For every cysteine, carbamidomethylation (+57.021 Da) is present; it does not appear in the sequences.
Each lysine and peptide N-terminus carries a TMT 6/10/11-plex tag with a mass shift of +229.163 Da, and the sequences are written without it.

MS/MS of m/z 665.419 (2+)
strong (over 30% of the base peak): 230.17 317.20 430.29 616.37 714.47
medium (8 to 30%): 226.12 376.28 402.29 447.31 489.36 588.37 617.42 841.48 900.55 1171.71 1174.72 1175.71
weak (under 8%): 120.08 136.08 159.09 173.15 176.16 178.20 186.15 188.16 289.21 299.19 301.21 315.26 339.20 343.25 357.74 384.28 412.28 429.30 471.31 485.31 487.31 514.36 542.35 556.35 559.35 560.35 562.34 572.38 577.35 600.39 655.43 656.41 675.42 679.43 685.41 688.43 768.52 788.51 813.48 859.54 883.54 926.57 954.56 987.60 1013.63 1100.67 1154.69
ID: SLWPQIK, probability 99%
Modifications: only the fixed ones | Neutral mass: 1328.823 Da | Stretches of unproven order: none
Annotated peaks:
| m/z | ion |
|---|---|
| 376.28 | y1 |
| 489.36 | y2 |
| 617.42 | y3 |
| 714.47 | y4 |
| 357.74 | y4(2+) |
| 900.55 | y5 |
| 1013.63 | y6 |
| 317.20 | b1 |
| 430.29 | b2 |
| 616.37 | b3 |
| 841.48 | b5 |
| 954.56 | b6 |
| 600.39 | y3-NH3 |
| 412.28 | b2-H2O |
| 289.21 | a1 |
| 402.29 | a2 |
| 588.37 | a3 |
| 813.48 | a5 |
| 926.57 | a6 |
| 656.41 | precursor-H2O(2+) |
| 226.12 | int PQ |
| 339.20 | int PQI |
| 159.09 | imm(W) |
| 230.17 | whole tag |

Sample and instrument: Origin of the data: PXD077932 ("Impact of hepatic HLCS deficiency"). Sample from Mus musculus. The peptides result from digestion with trypsin. The instrument in this experiment was Orbitrap Fusion Lumos; ions were fragmented by HCD.